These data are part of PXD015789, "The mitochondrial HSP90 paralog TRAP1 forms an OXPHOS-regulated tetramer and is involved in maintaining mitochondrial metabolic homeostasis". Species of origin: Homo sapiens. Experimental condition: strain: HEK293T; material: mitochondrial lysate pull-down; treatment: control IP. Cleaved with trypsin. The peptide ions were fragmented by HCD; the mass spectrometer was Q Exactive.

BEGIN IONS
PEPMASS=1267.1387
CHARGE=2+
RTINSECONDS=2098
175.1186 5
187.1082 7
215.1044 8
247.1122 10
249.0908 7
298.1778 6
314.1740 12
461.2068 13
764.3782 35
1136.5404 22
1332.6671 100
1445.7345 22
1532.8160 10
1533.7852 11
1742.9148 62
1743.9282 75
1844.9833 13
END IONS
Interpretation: DVVM(ox)TQTPLSLPVSLGDQASISCR
Certainty: probable
Modifications: oxidation on M4 | Calculated monoisotopic mass: 2532.2564 Da | Mass error: +2.6 ppm | Cleavages seen: 9 of 23 | Precursor neutral mass: 2532.263 Da | Order not shown by the fragments: D1-V2, T5-T7, P8-S10, P12-V13, S14-D17, Q18-C23
Annotation: 175.1186 (y1) | 187.1082 (a2) | 215.1044 (b2) | 247.1122 (internal VM(ox)) | 249.0908 (internal M(ox)T) | 298.1778 (internal PLS) | 314.1740 (b3) | 461.2068 (b4) | 764.3782 (y7) | 1136.5404 (y11) | 1332.6671 (y13) | 1445.7345 (y14) | 1742.9148 (y17) | 1743.9282 (y17+i)